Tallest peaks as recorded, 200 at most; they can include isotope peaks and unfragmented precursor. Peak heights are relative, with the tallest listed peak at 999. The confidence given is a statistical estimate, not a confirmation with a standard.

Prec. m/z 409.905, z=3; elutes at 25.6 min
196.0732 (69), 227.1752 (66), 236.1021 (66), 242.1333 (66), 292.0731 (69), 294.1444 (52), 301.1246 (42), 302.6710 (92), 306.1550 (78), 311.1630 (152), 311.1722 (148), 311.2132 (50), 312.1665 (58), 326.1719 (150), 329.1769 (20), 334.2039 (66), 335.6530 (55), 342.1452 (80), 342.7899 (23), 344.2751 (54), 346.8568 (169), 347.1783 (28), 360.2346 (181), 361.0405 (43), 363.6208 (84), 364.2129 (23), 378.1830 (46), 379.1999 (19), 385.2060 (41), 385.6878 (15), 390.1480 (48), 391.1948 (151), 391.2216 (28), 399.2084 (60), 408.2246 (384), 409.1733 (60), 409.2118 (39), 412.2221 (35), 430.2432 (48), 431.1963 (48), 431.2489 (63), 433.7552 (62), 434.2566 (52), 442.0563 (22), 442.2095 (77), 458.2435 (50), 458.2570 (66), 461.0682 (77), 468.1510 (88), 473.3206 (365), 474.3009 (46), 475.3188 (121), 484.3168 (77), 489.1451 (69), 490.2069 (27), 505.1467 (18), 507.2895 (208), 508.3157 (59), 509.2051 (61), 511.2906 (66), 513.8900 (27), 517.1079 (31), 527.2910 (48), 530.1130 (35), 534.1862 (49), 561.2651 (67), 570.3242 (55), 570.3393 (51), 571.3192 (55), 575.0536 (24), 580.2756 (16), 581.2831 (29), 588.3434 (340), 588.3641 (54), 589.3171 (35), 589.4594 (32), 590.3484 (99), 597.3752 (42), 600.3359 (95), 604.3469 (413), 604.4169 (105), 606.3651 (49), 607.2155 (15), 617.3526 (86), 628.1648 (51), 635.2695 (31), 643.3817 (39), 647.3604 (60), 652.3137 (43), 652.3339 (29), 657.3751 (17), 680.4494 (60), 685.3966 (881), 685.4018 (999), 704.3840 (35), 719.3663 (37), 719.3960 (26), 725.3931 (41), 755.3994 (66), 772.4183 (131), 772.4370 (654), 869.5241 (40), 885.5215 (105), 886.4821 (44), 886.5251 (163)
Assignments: 326.1719 b_3-NH3+, 334.2039 y_6-H2O++, 360.2346 y_3+, 473.3206 y_4+, 507.2895 y_9++, 527.2910 b_10++, 570.3393 y_5-H2O+, 571.3192 y_5-NH3+, 588.3434 y_5+, 685.3966 y_6+, 755.3994 b_7+, 772.4370 y_7+, 885.5215 y_8+
Rank 1: LTQLSPDLGKR
Confidence: 99%
PTMs: none | Monoisotopic mass: 1226.6983 Da | Intensity explained: 31% | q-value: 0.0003 | Species: Caulobacter vibrioides | Order not shown by the fragments: L1-T2, G9-K10

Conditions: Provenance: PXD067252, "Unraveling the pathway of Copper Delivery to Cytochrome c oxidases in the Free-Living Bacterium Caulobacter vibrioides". The sample is from Caulobacter vibrioides NA1000. The peptides come from proteins digested with trypsin. Mass spectrometer: timsTOF Pro.